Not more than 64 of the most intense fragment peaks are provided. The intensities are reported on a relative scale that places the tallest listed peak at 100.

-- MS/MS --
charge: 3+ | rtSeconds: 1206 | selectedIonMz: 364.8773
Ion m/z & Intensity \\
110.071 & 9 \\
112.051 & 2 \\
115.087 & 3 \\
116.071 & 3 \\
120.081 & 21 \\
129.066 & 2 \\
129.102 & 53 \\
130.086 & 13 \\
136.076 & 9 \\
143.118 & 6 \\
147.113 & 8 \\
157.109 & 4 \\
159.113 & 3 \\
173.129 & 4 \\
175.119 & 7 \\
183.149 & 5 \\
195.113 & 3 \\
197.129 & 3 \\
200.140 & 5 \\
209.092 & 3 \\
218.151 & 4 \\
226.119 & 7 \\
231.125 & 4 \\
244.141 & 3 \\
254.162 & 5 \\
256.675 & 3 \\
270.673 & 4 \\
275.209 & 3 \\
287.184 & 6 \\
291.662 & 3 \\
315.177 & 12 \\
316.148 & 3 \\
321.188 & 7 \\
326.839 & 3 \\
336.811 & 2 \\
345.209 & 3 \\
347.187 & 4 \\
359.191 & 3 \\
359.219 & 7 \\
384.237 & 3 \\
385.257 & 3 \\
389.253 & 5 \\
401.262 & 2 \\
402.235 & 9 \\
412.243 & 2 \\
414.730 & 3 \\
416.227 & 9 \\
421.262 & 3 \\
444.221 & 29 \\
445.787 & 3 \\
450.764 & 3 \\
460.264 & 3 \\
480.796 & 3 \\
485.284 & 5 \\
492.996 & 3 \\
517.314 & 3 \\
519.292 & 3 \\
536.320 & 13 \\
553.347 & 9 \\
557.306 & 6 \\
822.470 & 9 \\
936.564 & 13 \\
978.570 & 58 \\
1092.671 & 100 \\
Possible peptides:
1. RSAEIFNKK (prob. 0.99)
Chemical formula: C48H81N15O14
Theoretical neutral mass: 1091.6087 Da
Error: +1.2 ppm
Bond coverage: 7 of 8
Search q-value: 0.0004
Source protein: Bile acid receptor (NR1H4, Q96RI1)
Measured neutral mass: 1091.610 Da
Residues whose order the peaks leave open: R1-S2
Peak assignments: [(120.081, "Imm-F"), (129.102, "y1-H2O"), (130.086, "y1-NH3"), (147.113, "y1"), (244.141, "b2"), (275.209, "y2"), (287.184, "a3"), (315.177, "b3"), (389.253, "y3"), (416.227, "a4"), (444.221, "b4"), (519.292, "y4-NH3"), (536.320, "y4"), (557.306, "b5")]

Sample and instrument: Species of origin: Homo sapiens. Conditions of this sample: material: primary tumor tissue (colon); clinical group: colorectal adenocarcinoma; extract: HLA class I peptides (W6/32 immunoprecipitation). No protease step here; the peptides were measured undigested. The mass spectrometer used for acquisition was Orbitrap Ascend.